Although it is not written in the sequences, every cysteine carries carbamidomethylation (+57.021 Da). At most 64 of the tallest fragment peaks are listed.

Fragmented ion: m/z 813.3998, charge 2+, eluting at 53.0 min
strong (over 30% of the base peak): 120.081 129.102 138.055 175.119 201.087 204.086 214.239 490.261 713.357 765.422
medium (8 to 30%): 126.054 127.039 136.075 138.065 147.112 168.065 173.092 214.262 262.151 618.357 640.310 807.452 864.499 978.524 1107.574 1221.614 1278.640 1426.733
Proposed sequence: AEFGNENVFKEVSR (prob. 99%)
Theoretical neutral mass: 1624.7845 Da
Explained intensity: 51%
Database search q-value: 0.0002
Neutral mass: 1624.785 Da
Ions assigned:
  120.081 imm. F
  173.092 a2
  175.119 y1
  201.087 b2
  262.151 y2
  490.261 y4
  618.357 y5
  713.357 y12(2+)
  765.422 y6
  864.499 y7
  978.524 y8
  1107.574 y9
  1221.614 y10
  1278.640 y11

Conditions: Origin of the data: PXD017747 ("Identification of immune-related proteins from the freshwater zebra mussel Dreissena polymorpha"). Source organism: Dreissena polymorpha. Digestion protease: trypsin. Spectra were acquired on Q Exactive HF.